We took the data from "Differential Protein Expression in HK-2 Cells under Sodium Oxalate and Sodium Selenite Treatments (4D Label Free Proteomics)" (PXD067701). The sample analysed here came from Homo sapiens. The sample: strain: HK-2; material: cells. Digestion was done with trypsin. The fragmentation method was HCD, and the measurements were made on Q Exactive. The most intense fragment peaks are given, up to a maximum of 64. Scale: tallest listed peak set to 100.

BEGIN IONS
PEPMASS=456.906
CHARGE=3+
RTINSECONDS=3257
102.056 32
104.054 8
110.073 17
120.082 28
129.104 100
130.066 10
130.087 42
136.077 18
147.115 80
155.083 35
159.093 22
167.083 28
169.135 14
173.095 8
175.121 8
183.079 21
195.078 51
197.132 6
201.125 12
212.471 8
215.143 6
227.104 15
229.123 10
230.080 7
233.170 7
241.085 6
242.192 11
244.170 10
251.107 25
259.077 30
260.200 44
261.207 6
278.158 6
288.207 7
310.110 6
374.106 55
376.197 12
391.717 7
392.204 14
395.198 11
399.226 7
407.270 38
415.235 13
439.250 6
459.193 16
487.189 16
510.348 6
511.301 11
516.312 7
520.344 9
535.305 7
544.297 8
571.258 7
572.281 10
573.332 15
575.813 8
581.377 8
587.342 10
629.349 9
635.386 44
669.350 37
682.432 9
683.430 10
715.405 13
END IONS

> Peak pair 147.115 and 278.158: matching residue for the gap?
Gap 131.043: methionine (M), residue mass 131.040.

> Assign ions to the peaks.
y1-H2O = 129.104; y1 = 147.115; y1-NH3 = 130.087; y5 = 669.350; a1 = 102.056; Imm-F = 120.082; b2-H2O = 183.079; int. PFF = 392.204; a2 = 173.095; y9-H2O²⁺ = 575.813; Imm-M = 104.054; y6²⁺ = 399.226; y2 = 278.158

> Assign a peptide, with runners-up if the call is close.
EAEELKPFFMK
Conf.: very high

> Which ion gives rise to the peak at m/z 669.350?
mz=669.350; ion=y5; description=the last 5 residues (PFFMK), charge 1+

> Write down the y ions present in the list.
y1, y2, y5 and y6.

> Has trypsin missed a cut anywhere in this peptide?
No missed sites.

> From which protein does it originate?
Sterol O-acyltransferase 1 (SOAT1, P35610), residues 57 to 67.